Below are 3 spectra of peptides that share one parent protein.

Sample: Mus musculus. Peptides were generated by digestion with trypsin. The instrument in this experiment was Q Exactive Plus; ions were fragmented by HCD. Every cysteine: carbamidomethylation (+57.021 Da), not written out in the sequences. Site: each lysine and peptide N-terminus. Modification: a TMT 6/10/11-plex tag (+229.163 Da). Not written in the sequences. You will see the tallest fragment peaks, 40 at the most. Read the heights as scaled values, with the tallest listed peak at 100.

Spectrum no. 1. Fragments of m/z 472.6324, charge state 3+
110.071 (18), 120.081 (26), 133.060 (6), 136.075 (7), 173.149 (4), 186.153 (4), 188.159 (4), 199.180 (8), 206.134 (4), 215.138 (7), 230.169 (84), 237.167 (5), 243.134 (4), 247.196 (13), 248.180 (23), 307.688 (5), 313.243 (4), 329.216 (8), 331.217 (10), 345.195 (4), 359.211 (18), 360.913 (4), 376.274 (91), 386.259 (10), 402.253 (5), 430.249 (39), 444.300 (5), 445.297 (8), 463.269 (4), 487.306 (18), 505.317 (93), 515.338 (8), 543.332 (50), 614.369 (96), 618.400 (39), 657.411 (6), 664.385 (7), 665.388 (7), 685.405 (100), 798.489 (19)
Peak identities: 376.274 (y(1)+ +K) | 505.317 (y(2)+ +E) | 618.400 (y(3)+ +L) | 359.211 (b(1)+ +E) | 430.249 (b(2)+ +A) | 543.332 (b(3)+ +I) | 614.369 (b(4)+ +A) | 685.405 (b(5)+ +A) | 798.489 (b(6)+ +L) | 487.306 (y(2)-H2O+) | 331.217 (a(1)+) | 402.253 (a(2)+) | 515.338 (a(3)+) | 657.411 (a(5)+) | 215.138 (internal LE-CO) | 243.134 (internal LE) | 230.169 (whole tag)
Top hit: EAIAALLEK, 99%

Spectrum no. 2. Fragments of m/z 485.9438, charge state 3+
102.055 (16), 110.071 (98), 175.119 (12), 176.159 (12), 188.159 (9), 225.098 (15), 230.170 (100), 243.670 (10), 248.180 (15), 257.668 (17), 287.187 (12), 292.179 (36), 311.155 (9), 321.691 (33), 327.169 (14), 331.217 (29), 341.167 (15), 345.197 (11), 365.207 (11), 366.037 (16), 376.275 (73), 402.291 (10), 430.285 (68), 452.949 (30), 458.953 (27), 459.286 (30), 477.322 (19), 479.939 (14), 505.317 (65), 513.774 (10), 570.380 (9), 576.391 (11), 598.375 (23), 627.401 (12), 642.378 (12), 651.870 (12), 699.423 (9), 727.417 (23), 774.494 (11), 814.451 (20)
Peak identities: 376.275 (y(1)+ +K) | 505.317 (y(2)+ +E) | 642.378 (y(3)+ +H) | 321.691 (y(3)++) | 365.207 (y(4)++ +S) | 513.774 (y(7)++ +PAE) | 331.217 (b(1)+ +T) | 430.285 (b(2)+ +V) | 598.375 (b(4)+ +PA) | 727.417 (b(5)+ +E) | 814.451 (b(6)+ +S) | 402.291 (a(2)+) | 570.380 (a(4)+) | 699.423 (a(5)+) | 479.939 (prec-H2O+++) | 225.098 (internal SH) | 102.055 (E immonium) | 110.071 (H immonium) | 230.170 (whole tag)
Top hit: TVPAESHEK, 99%

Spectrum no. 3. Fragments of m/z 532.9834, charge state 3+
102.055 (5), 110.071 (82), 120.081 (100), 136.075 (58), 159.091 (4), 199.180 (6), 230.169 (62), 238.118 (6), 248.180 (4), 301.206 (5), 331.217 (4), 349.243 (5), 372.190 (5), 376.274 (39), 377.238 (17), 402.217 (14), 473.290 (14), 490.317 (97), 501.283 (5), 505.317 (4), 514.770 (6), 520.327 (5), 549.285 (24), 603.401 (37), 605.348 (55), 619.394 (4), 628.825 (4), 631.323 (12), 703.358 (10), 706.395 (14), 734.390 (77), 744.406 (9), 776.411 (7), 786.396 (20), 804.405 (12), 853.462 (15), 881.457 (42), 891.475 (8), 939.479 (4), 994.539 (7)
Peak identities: 376.274 (y(1)+ +K) | 603.401 (y(3)+ +LN) | 377.238 (b(1)+ +F) | 490.317 (b(2)+ +L) | 605.348 (b(3)+ +D) | 734.390 (b(4)+ +E) | 881.457 (b(5)+ +F) | 994.539 (b(6)+ +L) | 473.290 (y(2)-NH3+) | 349.243 (a(1)+) | 706.395 (a(4)+) | 853.462 (a(5)+) | 102.055 (E immonium) | 120.081 (F immonium) | 230.169 (whole tag)
Top hit: FLDEFLLNK, 99%

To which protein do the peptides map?
Unconventional myosin-IXb (Myo9b, Q9QY06).